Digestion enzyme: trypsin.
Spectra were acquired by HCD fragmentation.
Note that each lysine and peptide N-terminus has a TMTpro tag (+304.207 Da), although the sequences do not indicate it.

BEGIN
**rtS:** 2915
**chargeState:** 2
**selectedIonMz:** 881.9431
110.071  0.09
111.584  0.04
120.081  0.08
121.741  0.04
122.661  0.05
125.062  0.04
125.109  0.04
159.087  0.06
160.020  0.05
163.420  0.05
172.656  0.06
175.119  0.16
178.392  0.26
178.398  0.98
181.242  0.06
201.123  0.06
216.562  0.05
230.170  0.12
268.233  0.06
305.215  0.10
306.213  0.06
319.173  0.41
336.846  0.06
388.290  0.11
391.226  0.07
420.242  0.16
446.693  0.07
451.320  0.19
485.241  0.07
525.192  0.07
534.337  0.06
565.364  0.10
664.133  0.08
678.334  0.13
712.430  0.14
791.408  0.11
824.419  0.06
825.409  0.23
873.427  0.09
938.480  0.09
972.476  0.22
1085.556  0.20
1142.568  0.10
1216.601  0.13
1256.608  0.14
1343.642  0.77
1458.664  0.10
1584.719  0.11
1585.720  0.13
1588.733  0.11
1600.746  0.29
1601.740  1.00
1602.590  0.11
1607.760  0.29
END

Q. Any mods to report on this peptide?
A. No, none to report.

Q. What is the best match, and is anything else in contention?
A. DSNGFFLMVEGSR (near certain, 99%)

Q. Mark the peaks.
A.
175.119: y1
319.173: y3
791.408: y7
938.480: y8
1142.568: y10
1256.608: y11
1343.642: y12
420.242: b1
678.334: b4
825.409: b5
972.476: b6
1085.556: b7
1216.601: b8
873.427: precursor-NH3^2
120.081: Imm-F
305.215: tag ion

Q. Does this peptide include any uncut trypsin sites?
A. No missed sites.